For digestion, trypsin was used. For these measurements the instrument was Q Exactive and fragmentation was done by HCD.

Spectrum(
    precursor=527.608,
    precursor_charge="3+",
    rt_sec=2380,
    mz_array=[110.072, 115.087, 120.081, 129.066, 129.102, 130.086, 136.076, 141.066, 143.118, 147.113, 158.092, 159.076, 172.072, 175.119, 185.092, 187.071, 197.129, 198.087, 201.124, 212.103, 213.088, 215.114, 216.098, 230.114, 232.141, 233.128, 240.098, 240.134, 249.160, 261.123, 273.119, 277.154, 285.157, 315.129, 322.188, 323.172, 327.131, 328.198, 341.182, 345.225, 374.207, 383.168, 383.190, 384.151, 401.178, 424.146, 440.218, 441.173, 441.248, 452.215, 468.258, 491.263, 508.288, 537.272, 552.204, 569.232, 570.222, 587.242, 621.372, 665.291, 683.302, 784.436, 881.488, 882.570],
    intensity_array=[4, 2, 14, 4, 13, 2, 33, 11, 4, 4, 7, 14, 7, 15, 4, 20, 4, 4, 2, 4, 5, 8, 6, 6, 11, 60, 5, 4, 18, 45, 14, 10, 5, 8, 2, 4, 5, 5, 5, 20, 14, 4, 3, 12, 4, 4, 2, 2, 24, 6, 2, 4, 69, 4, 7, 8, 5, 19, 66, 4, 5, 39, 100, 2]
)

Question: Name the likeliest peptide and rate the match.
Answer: {"GEQTNGIPYIYLGR": "firm"}

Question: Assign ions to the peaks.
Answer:
136.076  imm(Y)
158.092  y(1)-NH3+
159.076  a(2)+
172.072  NG internal
175.119  y(1)+
187.071  b(2)+
198.087  TN-H2O internal
212.103  QT-H2O internal
215.114  y(2)-NH3+
216.098  TN internal
230.114  QT internal
232.141  y(2)+
233.128  PY-CO internal
249.160  YI-CO internal
261.123  PY internal
273.119  TNG internal
277.154  YI internal
285.157  NGI internal
315.129  b(3)+
328.198  y(3)-NH3+
345.225  y(3)+
374.207  IPY internal
401.178  QTNG internal
440.218  YIY internal
441.248  y(7)++
491.263  y(4)-NH3+
508.288  y(4)+
537.272  PYIY internal
569.232  b(6)-H2O+
587.242  b(6)+
621.372  y(5)+
683.302  b(7)-NH3+
784.436  y(6)+
881.488  y(7)+